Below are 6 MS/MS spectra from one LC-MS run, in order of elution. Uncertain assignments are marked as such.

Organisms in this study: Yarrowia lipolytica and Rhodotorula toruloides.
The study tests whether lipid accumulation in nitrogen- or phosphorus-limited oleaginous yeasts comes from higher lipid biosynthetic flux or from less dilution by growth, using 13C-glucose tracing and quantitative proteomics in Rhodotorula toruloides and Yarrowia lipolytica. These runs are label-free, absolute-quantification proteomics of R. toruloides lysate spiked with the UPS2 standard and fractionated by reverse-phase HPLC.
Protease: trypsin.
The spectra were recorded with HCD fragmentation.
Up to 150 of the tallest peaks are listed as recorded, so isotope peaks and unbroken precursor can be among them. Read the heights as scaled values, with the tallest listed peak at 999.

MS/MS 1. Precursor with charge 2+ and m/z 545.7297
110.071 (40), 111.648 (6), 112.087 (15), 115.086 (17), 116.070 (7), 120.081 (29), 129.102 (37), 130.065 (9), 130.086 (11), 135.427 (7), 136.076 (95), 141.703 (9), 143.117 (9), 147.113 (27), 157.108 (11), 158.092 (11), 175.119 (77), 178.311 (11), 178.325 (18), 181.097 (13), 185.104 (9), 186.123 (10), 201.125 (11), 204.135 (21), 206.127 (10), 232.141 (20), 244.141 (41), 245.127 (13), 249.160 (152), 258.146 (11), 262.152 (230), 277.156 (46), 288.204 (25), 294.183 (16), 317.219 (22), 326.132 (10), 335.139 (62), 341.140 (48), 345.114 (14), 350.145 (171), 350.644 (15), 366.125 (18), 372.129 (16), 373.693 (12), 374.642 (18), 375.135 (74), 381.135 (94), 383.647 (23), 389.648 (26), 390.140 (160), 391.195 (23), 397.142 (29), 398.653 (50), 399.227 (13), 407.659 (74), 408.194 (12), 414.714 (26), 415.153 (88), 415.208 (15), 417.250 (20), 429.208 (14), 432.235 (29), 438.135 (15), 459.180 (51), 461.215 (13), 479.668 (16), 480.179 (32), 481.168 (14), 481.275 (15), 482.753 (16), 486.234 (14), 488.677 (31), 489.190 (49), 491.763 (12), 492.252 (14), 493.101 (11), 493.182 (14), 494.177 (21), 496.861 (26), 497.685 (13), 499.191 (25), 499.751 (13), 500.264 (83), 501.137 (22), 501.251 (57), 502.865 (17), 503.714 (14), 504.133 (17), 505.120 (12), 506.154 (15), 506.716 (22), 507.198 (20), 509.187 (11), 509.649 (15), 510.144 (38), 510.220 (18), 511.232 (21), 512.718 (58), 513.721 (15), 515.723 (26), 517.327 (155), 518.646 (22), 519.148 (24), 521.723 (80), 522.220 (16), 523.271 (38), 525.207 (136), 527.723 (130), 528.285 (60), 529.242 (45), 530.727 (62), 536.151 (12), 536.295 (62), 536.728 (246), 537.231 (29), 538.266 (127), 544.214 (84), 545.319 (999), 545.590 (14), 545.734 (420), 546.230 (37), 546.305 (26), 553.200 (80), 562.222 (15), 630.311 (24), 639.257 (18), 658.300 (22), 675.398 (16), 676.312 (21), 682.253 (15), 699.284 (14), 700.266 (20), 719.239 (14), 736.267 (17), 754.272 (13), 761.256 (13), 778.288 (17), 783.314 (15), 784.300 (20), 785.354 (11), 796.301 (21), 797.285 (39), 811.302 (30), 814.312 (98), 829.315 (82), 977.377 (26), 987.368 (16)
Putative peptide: LYDHFESR with an aluminium ion in place of three protons (+23.958 Da); the site is not settled - 0.90
Ion assignments: immonium H = 110.071 | immonium R-NH3 = 112.087 | immonium F = 120.081 | immonium Y = 136.076 | y1-H2O = 157.108 | y1-NH3 = 158.092 | y1 = 175.119 | y2-H2O = 244.141 | y2-NH3 = 245.127 | a2 = 249.160 | y2 = 262.152 | b2 = 277.156 | y5-H2O(2+) = 341.140 | y5(2+) = 350.145 | y5(2+)+i = 350.644 | y3-H2O = 397.142 | y6-H2O(2+) = 398.653 | y6(2+) = 407.659 | y3 = 415.153 | int HFE(al) = 438.135 | y7(2+) = 489.190 | a4 = 501.251 | b4-H2O = 511.232 | b4 = 529.242 | parent-H2O(2+) = 536.728 | parent-H2O(2+)+i = 537.231 | y4-H2O = 544.214 | parent(2+) = 545.734 | parent(2+)+i = 546.230 | y4 = 562.222 | b5-H2O = 658.300 | b5 = 676.312 | y5-NH3 = 682.253 | y5 = 699.284 | y6-H2O = 796.301 | y6-NH3 = 797.285 | b6-H2O = 811.302 | y6 = 814.312 | b6 = 829.315 | y7 = 977.377

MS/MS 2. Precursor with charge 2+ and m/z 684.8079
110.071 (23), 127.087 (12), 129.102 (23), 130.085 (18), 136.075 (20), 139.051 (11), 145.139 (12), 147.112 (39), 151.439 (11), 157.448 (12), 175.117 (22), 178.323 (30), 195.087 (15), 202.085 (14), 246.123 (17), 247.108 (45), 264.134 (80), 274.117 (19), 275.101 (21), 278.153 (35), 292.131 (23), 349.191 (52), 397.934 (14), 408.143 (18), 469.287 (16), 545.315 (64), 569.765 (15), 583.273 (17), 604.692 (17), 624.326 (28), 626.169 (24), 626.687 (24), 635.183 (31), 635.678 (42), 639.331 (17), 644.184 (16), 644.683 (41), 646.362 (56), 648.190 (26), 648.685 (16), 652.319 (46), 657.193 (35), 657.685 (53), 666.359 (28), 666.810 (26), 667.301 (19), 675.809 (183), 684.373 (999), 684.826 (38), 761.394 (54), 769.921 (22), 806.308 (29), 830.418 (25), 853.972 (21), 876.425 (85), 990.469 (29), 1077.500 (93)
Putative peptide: QYSNN(deam)DTPVAMK - 0.85; or QYSN(deam)NDTPVAMK - 0.10
Too few site-determining ions to place the modification firmly.
Monoisotopic mass: 1367.6027 Da | Residues whose order the peaks leave open: Q1-Y2, P8-V9
Ion assignments, assuming the first: y1-H2O = 129.102 | y1-NH3 = 130.085 | immonium Y = 136.075 | y1 = 147.112 | int SN = 202.085 | a2 = 264.134 | b2-H2O = 274.117 | b2-NH3 = 275.101 | y2 = 278.153 | b2 = 292.131 | y3 = 349.191 | y5 = 545.315 | y6 = 646.362 | parent-H2O(2+) = 675.809 | y7 = 761.394 | b7-H2O = 806.308 | y8 = 876.425 | y9 = 990.469 | y10 = 1077.500

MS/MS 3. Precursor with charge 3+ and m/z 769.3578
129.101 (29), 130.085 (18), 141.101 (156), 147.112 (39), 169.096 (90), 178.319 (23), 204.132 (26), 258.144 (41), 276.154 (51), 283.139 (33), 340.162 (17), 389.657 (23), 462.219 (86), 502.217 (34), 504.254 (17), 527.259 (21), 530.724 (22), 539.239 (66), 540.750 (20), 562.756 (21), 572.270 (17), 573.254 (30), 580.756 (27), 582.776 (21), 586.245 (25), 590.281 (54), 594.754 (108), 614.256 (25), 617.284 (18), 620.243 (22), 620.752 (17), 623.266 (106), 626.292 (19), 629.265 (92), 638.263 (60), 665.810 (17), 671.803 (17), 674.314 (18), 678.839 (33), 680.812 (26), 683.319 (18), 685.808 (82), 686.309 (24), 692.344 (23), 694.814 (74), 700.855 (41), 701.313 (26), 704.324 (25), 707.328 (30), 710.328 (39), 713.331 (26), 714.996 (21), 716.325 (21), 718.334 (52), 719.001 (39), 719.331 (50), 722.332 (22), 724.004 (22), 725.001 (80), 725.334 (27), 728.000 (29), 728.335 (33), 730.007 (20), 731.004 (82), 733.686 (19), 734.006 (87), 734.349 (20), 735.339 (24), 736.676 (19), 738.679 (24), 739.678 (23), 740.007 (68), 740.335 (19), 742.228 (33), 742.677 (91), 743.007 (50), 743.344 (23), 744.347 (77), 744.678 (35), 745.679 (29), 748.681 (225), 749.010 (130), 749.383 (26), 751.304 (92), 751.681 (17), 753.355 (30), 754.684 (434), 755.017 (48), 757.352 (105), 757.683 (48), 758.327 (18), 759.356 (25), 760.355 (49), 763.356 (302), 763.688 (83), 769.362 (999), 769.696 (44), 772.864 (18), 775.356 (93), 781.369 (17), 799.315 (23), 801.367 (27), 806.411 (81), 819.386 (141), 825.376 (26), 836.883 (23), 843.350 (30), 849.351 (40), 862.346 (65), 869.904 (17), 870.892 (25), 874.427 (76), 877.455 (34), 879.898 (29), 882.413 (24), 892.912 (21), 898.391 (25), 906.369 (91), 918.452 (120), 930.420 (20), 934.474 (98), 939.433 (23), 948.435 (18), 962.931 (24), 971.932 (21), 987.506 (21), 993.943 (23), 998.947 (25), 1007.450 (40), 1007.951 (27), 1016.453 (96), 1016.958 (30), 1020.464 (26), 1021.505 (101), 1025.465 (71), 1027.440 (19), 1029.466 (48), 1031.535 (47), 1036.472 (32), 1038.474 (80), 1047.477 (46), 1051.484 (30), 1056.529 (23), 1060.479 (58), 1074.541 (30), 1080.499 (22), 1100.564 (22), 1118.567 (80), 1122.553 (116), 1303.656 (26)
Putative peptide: none found

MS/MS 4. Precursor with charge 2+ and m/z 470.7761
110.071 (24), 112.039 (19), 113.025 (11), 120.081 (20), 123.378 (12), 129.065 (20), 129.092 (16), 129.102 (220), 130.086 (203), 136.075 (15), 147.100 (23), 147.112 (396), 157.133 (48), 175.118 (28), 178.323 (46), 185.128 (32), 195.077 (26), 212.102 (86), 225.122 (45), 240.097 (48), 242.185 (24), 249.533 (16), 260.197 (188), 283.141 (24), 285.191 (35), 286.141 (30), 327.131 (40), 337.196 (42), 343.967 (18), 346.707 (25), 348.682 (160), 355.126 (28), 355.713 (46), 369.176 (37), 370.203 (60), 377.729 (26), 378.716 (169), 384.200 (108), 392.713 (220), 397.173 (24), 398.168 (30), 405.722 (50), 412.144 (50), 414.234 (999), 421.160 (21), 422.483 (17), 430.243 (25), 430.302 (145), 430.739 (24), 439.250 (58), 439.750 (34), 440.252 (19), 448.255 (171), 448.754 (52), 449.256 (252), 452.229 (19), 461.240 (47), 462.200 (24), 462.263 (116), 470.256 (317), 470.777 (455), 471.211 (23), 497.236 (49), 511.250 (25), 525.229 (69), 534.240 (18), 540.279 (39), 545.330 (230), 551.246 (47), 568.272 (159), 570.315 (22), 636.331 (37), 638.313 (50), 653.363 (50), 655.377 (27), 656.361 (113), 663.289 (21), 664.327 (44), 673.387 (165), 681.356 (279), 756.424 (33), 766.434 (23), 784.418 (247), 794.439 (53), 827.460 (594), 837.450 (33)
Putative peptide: no peptide assigned

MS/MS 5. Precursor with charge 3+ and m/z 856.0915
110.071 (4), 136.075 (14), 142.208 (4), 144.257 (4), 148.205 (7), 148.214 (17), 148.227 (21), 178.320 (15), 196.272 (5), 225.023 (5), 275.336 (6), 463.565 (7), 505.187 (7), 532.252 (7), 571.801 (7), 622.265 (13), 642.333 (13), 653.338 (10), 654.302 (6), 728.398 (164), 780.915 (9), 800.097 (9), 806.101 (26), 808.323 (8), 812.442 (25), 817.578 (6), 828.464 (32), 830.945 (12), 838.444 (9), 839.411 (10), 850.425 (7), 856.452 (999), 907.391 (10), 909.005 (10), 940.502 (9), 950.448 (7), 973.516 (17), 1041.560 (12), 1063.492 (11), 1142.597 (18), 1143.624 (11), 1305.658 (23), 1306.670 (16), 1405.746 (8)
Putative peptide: C(triox)RGSAVEGVVGVVYTTQGIHTTQR - 0.35; or another sequence or form - 0.65
Ion assignments: immonium H = 110.071 | immonium Y = 136.075 | b5-H2O = 505.187 | b11(2+) = 532.252 | y10(2+) = 571.801 | b6 = 622.265 | y5 = 642.333 | y11(2+) = 653.338 | y14(2+) = 780.915 | b8 = 808.323 | y7 = 812.442 | parent-NH3(3+) = 850.425 | b9 = 907.391 | y8 = 940.502 | y9 = 1041.560 | b11 = 1063.492 | y10 = 1142.597 | y11 = 1305.658 | y11+i = 1306.670

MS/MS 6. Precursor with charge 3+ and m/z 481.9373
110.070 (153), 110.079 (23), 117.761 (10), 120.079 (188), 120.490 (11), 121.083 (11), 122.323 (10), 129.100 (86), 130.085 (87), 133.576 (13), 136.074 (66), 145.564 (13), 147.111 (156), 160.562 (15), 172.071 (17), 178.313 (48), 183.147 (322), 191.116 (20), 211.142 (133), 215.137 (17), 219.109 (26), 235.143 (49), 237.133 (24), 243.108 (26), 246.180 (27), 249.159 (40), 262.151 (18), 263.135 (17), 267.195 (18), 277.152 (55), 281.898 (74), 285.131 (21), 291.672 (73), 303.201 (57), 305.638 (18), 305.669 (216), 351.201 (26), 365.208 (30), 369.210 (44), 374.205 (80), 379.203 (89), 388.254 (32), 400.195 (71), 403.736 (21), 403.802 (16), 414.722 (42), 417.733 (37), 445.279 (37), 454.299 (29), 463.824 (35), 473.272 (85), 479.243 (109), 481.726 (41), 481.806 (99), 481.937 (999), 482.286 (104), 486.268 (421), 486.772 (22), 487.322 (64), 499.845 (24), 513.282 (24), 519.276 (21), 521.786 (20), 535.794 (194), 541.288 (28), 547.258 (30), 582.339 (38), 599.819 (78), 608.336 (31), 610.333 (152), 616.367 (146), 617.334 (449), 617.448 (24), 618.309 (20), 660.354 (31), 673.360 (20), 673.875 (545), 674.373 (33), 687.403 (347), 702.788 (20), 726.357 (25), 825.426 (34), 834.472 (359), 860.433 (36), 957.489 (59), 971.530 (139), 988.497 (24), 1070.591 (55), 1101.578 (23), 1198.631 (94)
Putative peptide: PLYVHFAELAGVK - 0.99
Monoisotopic mass: 1442.7922 Da | Specificity: one end was not made by the enzyme | Residues whose order the peaks leave open: none
Ion assignments: immonium H = 110.070 | immonium F = 120.079 | immonium F+i = 121.083 | y1-H2O = 129.100 | y1-NH3 = 130.085 | immonium Y = 136.074 | y1 = 147.111 | a2 = 183.147 | b2 = 211.142 | int VH = 237.133 | y2 = 246.180 | int LY-CO = 249.159 | int LY = 277.152 | int HF = 285.131 | y3 = 303.201 | b5(2+) = 305.669 | b3 = 374.205 | b6(2+) = 379.203 | int YVH = 400.195 | b7(2+) = 414.722 | y8(2+) = 417.733 | a4 = 445.279 | b4 = 473.272 | b8(2+) = 479.243 | parent(3+) = 481.937 | y9(2+) = 486.268 | y9(2+)+i = 486.772 | y5 = 487.322 | int LYVH = 513.282 | b9(2+) = 535.794 | a5 = 582.339 | b11(2+) = 599.819 | y11-H2O(2+) = 608.336 | b5 = 610.333 | y6 = 616.367 | y11(2+) = 617.334 | y12(2+) = 673.875 | y12(2+)+i = 674.373 | y7 = 687.403 | y8 = 834.472 | b8 = 957.489 | y9 = 971.530 | y10 = 1070.591 | b11 = 1198.631